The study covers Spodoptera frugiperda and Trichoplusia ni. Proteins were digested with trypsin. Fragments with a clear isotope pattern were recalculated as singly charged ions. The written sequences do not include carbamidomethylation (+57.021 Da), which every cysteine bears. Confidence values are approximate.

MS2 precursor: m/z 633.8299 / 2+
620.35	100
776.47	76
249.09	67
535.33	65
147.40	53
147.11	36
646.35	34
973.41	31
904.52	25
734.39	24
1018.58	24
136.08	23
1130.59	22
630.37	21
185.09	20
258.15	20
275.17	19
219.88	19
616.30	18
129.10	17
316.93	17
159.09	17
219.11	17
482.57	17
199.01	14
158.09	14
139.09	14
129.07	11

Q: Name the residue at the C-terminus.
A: Lysine, i.e. K.

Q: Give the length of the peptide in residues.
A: The peptide is 10 residues long.

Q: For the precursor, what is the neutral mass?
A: 1265.645 Da, obtained as 2 × (m/z − 1.00728).

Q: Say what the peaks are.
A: {"y1": 147.11, "y2": 275.17, "y4": 535.33, "y6": 776.47, "y7": 904.52, "y8": 1018.58, "b2": 249.09, "y1-H2O": 129.10, "y2-NH3": 258.15, "y5-NH3": 646.35, "b2-CH4SO": 185.09}

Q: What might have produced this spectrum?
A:
  M[Oxidation]TNQLQFLQK: 0.99

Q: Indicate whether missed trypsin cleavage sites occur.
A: None present.